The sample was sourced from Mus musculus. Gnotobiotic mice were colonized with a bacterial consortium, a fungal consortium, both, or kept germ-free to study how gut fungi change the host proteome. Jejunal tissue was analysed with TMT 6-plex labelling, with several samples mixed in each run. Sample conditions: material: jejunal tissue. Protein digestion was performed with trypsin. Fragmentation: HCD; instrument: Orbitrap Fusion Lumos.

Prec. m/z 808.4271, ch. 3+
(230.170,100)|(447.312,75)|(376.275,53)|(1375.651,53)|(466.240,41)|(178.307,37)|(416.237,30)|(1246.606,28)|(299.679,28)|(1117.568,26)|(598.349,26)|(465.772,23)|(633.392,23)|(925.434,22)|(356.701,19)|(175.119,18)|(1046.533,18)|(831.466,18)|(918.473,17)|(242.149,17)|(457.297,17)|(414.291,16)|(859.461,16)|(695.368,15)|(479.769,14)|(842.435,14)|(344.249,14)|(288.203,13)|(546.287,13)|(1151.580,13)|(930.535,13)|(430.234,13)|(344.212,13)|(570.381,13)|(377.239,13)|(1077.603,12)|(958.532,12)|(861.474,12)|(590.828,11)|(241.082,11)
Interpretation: [TMT6plex]-RPDNFVFGQSGAGNNWAK[TMT6plex]
Estimated probability: 90%
Elemental formula: C103[13C]8H165N29[15N]2O30
Explained intensity: 48%
Cleavages seen: 8 of 17
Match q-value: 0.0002
Observed mass: 2422.259 Da
Termini: one end was not made by the enzyme
Stretches of unproven order: R1-D3, F7-G13
Assigned peaks: cleaved tag 230.170, b3++ 299.679, b4++ 356.701, y1 376.275, b5++ 430.234, y2 447.312, b6++ 479.769, b3 598.349, y3 633.392, b4-NH3 695.368, a5 831.466, b5-NH3 842.435, b5 859.461, y5 861.474, a6 930.535, b6 958.532